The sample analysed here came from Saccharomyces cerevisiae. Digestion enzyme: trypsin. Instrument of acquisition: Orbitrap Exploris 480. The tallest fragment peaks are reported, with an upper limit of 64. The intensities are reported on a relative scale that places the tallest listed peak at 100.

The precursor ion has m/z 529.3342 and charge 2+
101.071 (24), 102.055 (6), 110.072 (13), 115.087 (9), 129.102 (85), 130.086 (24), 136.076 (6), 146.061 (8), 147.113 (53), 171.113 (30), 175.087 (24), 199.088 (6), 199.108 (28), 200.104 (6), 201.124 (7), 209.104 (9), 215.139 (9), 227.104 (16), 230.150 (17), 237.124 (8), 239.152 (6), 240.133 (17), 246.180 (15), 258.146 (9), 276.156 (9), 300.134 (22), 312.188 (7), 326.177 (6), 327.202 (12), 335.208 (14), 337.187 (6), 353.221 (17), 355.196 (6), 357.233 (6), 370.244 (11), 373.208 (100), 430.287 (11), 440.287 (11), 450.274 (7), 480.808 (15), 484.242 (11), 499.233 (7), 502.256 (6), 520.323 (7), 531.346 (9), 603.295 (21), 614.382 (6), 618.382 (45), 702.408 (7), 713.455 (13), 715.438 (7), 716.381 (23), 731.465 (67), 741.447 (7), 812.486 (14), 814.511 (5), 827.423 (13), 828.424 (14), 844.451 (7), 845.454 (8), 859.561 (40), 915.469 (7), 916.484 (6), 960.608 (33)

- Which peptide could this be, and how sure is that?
  PTKISTLAVK
P(correct): 99%
Close rivals: none close

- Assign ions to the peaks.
  y1-H2O = 129.102, y1-NH3 = 130.086, y1 = 147.113, a2 = 171.113, b2 = 199.108, internal IS = 201.124, internal TL = 215.139, internal TK = 230.150, y2 = 246.180, b3 = 327.202, y7-H2O++ = 357.233, internal STLA = 373.208, y8++ = 430.287, b4 = 440.287, y9++ = 480.808, y5 = 531.346, y6 = 618.382, y7-H2O = 713.455, y7 = 731.465, b7 = 741.447, b8 = 812.486, y8 = 859.561, y9 = 960.608

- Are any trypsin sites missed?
  1 (after K3).